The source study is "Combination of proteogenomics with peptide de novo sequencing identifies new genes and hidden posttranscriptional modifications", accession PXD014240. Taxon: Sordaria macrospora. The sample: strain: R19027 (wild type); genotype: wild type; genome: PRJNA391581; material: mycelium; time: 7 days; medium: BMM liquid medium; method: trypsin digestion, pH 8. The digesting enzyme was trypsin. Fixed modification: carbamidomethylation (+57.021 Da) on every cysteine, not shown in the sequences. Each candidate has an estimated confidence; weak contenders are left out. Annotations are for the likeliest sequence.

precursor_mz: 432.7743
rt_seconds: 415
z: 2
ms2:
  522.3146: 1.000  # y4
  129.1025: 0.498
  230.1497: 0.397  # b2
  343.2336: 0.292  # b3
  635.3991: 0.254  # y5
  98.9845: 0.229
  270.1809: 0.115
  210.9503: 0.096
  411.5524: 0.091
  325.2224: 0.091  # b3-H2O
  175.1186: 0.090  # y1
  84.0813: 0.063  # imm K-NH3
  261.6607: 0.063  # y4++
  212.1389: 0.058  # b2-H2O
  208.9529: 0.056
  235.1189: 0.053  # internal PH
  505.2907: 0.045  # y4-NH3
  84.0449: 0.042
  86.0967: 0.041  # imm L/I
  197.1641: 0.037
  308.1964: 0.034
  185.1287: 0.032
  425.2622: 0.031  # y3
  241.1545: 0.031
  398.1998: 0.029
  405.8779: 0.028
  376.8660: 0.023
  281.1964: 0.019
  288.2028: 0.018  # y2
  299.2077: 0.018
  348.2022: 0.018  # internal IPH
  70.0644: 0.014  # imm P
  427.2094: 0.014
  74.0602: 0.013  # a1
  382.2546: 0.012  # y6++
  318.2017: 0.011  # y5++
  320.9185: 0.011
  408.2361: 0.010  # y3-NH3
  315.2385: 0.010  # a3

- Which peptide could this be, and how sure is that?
  1. TKIPHIR, probability 99%

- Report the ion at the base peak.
  At m/z 522.3146 the ion is y4, which denotes the last 4 residues (PHIR), charge 1+.